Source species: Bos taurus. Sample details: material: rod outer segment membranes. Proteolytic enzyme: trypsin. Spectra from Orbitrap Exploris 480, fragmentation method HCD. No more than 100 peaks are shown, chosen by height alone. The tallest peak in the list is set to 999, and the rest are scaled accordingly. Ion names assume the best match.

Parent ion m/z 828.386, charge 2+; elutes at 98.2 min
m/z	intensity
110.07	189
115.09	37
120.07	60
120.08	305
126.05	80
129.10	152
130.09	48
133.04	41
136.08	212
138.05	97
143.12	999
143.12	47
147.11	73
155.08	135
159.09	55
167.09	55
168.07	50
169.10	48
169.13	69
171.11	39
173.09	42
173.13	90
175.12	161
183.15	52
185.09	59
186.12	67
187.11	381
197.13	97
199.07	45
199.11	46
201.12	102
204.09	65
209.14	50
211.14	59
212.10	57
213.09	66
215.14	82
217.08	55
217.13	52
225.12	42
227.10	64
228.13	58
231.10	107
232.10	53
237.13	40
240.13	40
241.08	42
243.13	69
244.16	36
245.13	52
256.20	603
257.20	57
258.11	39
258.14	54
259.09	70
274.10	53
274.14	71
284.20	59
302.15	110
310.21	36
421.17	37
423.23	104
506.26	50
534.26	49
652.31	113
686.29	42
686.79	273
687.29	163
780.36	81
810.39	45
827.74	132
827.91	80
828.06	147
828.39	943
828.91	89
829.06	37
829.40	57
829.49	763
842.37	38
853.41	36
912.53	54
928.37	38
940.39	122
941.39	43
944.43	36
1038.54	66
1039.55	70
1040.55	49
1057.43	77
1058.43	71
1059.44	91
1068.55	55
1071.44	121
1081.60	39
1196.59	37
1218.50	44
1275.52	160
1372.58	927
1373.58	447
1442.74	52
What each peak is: y1 +R 175.12; y3 +FT 423.23; y6 +GGD 652.31; y7 +Q 780.36; y8 +C[Carbamidomethyl] 940.39; y9 +M 1071.44; y10 +F 1218.50; y11 +G 1275.52; y12 +P 1372.58; y12(2+) 686.79; b1 +[Carbamidomethyl]-I 171.11; b2 +I 284.20; a1 143.12; a2 256.20; prec(2+) 828.39; int PG 155.08; int IP-CO 183.15; int IP 211.14; int PGF 302.15; int GDFT 421.17; F immonium 120.08; C(cam) immonium 133.04; a2 13C 257.20; y12(2+) 13C 687.29; y8 13C 941.39; y12 13C 1373.58
What it could be: {"[Carbamidomethyl]-IIPGFMC[Carbamidomethyl]QGGDFTR": 0.85}
PTMs: carbamidomethylation on the N-terminus and carbamidomethylation on C7
Formula: C72H110N20O21S2
Calculated mass: 1654.7596 Da
Matched intensity: 51%
Bonds covered: 10 of 13
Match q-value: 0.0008
Measured neutral mass: 1654.757 Da
Residues whose order the peaks leave open: G9-D11, F12-T13